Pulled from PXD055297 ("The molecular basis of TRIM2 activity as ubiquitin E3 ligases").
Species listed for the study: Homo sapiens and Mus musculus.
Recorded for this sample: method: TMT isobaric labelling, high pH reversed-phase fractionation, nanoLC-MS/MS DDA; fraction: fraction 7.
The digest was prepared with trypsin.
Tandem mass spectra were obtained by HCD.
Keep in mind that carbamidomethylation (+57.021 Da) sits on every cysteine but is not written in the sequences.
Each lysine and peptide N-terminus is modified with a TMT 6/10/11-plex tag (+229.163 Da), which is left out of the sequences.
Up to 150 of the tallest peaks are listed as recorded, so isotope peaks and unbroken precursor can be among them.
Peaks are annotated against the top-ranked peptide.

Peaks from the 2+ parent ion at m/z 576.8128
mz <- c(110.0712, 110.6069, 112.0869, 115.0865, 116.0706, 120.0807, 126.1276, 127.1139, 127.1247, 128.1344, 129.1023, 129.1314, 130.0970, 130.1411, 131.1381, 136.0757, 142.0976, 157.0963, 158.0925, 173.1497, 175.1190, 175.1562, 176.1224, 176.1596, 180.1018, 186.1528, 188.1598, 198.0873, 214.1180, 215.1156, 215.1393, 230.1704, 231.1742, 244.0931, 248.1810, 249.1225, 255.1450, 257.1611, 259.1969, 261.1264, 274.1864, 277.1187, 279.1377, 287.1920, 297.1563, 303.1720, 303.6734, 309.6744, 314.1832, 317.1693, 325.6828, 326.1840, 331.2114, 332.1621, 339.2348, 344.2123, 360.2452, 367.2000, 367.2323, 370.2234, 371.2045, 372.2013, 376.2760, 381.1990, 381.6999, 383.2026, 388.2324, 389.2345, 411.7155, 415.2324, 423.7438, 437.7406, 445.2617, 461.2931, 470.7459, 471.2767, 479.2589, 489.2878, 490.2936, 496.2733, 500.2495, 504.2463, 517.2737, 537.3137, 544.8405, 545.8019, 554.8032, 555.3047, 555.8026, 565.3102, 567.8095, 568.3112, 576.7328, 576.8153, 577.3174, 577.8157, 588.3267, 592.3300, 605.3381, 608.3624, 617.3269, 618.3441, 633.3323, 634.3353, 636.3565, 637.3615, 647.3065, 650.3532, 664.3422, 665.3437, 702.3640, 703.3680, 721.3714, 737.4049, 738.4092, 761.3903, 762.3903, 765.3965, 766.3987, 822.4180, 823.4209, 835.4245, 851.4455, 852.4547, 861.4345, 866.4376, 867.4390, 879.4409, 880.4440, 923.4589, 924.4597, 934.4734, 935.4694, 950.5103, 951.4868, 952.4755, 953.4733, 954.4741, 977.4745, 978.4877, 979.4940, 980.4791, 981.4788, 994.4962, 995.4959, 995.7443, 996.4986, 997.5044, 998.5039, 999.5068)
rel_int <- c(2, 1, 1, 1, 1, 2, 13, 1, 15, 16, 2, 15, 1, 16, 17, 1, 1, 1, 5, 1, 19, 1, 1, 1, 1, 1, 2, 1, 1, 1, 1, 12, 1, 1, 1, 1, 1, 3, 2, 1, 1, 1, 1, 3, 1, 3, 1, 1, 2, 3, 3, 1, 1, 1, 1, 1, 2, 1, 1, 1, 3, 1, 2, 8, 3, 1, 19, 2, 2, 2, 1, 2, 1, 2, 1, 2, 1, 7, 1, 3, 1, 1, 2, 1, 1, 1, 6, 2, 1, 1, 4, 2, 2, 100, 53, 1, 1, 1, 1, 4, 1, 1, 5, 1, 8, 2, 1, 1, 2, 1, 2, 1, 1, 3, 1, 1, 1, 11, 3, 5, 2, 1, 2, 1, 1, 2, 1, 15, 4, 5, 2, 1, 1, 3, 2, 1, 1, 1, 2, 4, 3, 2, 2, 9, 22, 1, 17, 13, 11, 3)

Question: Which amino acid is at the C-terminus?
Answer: Residue: arginine (R).

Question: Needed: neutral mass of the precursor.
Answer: Computed: 1151.611 Da. Method: (m/z − 1.00728) × 2.

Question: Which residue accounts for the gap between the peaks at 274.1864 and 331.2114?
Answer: The match is glycine (G): gap 57.0250, residue mass 57.0215.

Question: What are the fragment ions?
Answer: 175.12 y1 +R, 274.19 y2 +V, 331.21 y3 +G, 517.27 y5 +EG, 664.34 y6 +F, 383.20 y7 2+ +T, 866.44 y8 +T, 287.19 b1 +G, 489.29 b3 +TT, 636.36 b4 +F, 765.40 b5 +E, 822.42 b6 +G, 879.44 b7 +G, 158.09 y1-NH3, 257.16 y2-NH3, 314.18 y3-NH3, 371.20 y4-NH3, 500.25 y5-NH3, 471.28 b3-H2O, 618.34 b4-H2O, 861.43 b7-H2O, 259.20 a1, 360.25 a2, 461.29 a3, 608.36 a4, 737.40 a5, 851.45 a7, 567.81 p-H2O 2+, 576.82 p 2+, 129.10 int(GV-CO), 157.10 int(GV), 214.12 int(GGV), 244.09 int(EGG), 249.12 int(TF), 277.12 int(FE), 112.09 imm. R-NH3, 120.08 imm. F, 230.17 cleaved tag, 126.13 reporter ion, 127.12 reporter ion, 128.13 reporter ion, 129.13 reporter ion, 130.14 reporter ion, 131.14 reporter ion, 176.12 y1 13C, 231.17 cleaved tag 13C, 490.29 b3 13C, 568.31 p-H2O 2+ 13C, 577.32 p 2+ 13C, 577.82 p 2+ 13C2, 637.36 b4 13C, 665.34 y6 13C, 738.41 a5 13C, 766.40 b5 13C, 823.42 b6 13C, 852.45 a7 13C, 867.44 y8 13C, 880.44 b7 13C

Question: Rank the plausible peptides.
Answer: GTTFEGGVR [99%]

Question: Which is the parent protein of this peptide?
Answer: Arylsulfatase A (Arsa, P50428, Mus musculus), residues 302 to 310.